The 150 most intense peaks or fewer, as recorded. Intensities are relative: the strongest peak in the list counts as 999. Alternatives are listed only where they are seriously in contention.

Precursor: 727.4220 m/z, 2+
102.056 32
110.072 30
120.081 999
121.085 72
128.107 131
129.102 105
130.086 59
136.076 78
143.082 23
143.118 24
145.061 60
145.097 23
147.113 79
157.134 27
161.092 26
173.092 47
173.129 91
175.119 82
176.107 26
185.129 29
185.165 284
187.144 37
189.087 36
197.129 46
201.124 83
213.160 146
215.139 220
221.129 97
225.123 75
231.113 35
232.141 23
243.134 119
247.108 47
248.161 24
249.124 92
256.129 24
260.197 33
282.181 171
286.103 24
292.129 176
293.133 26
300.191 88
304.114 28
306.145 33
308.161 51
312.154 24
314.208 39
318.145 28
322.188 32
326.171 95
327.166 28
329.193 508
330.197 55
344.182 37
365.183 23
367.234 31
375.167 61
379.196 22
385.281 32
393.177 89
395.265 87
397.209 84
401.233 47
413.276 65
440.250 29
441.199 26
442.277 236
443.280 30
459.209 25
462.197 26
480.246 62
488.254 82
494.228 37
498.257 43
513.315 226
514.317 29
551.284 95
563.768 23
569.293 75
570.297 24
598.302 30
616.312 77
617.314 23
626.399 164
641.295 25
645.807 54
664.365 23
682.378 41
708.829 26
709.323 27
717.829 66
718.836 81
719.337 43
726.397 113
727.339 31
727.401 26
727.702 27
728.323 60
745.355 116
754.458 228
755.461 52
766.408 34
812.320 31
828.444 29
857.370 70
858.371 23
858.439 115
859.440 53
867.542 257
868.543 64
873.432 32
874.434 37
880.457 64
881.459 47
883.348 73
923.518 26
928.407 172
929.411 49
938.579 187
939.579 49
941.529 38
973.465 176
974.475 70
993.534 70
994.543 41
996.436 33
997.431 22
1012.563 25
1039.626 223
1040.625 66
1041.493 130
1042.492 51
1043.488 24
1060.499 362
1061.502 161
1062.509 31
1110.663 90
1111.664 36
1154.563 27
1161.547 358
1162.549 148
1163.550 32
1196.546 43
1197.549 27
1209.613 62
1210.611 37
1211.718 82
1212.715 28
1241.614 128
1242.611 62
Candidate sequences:
  ELTATALQIALPGR (99%)
Mods: none
Molecular formula: C64H112N18O20
Precursor mass error: -0.4 ppm
Organism: Drosophila melanogaster
Precursor neutral mass: 1452.829 Da
Residues the ladder does not order: E1-L2
Interpreted peaks:
175.119,y1
232.141,y2
329.193,y3
442.277,y4
513.315,y5
626.399,y6
754.458,y7
867.542,y8
938.579,y9
1039.626,y10
1110.663,y11
1211.718,y12
243.134,b2
344.182,b3
828.444,b8
941.529,b9
1012.563,b10
225.123,b2-H2O
326.171,b3-H2O
397.209,b4-H2O
498.257,b5-H2O
569.293,b6-H2O
682.378,b7-H2O
923.518,b9-H2O
102.056,a1
215.139,a2
282.181,internal-ALP
395.265,internal-IALP
330.197,y3 iso1
443.280,y4 iso1
514.317,y5 iso1
570.297,b6-H2O iso1
755.461,y7 iso1
868.543,y8 iso1
939.579,y9 iso1
1040.625,y10 iso1
1111.664,y11 iso1
1212.715,y12 iso1

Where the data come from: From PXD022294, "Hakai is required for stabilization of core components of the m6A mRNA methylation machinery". The material is from Drosophila melanogaster. Experimental condition: strain: S2R+; material: cells; genotype: control knockdown (lacZ dsRNA). The protein sample was treated with trypsin for digestion. MS/MS on Q Exactive Plus, fragmentation by HCD.